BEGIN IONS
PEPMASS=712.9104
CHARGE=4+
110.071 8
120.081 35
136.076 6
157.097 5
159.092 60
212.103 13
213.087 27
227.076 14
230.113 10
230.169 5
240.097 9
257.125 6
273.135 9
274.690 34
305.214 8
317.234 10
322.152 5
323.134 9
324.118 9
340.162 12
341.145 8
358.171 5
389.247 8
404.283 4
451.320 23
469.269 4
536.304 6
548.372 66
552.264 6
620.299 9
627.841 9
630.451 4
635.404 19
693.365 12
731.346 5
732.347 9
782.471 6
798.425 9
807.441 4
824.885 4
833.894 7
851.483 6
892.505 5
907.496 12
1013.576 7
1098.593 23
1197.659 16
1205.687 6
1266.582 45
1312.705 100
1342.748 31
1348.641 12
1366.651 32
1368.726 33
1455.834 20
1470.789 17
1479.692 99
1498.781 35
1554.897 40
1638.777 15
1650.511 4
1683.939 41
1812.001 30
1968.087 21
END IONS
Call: (tmtpro)-VLLM(ox)ATGAQHLVEQVGVFSPK(tmtpro) [99%]
Monoisotopic mass: 2847.6178 Da; Precursor mass error: -1.8 ppm; Explained intensity: 37%; Cleavages seen: 13 of 20; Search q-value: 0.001; Order not shown by the fragments: M4-Q9, V15-G16
Explained peaks: 451.320 y1; 548.372 y2; 274.690 y2^2; 635.404 y3; 782.471 y4; 404.283 b1; 630.451 b3; 1205.687 b9; 1342.748 b10; 1455.834 b11; 1554.897 b12; 1683.939 b13; 1812.001 b14; 1968.087 b16; 212.103 internal-ATG-H2O; 230.113 internal-ATG; 257.125 internal-GAQ; 358.171 internal-TGAQ; 110.071 imm. H; 120.081 imm. F; 305.214 intact tag

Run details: The proteins were cleaved with trypsin. The data come from Orbitrap Exploris 480. Charge deconvolution was applied to those fragments whose charge was readable.